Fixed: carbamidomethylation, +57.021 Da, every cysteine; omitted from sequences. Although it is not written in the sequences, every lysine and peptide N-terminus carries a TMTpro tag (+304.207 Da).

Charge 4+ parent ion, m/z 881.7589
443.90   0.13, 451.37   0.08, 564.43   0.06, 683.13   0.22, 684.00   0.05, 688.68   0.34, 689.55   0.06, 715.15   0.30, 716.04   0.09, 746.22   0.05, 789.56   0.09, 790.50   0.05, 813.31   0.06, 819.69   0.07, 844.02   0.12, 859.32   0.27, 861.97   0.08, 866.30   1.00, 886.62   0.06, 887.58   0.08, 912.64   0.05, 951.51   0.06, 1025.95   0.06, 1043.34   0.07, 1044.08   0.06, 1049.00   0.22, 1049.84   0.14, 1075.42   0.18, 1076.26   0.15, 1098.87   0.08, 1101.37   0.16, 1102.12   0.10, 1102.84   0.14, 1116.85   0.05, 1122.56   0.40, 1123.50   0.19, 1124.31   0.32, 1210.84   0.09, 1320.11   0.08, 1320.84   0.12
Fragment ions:
451.37	y1 +K
564.43	y2 +L
789.56	y4 +PQ
886.62	y5 +P
443.90	y5^2
688.68	y7^2 +GK
746.22	y8^2 +D
819.69	y9^2 +F
1049.00	y13^2
715.15	b7^2
1075.42	b13^2
1320.11	b15^2 +GK
912.64	b16^3 +P
866.30	b5-NH3
790.50	y4 iso1
Peptide candidates:
1) M(+15.99)MENGIKPVYVFDGKPPQLK | 0.60
2) MM(+15.99)ENGIKPVYVFDGKPPQLK | 0.40
Protein match: Flap endonuclease 1 (FEN1, P39748)

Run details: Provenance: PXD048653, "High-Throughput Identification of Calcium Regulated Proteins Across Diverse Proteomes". Material from Homo sapiens was analysed. The sample: strain: HEK293T; material: cell lysate, soluble fraction after heating; treatment: thermal gradient 42-62 °C (PISA); fraction: 3. The peptides result from digestion with trypsin. Instrument: Orbitrap Eclipse (fragmentation by CID). Low-resolution MS/MS; allow 0.5 m/z on fragment masses.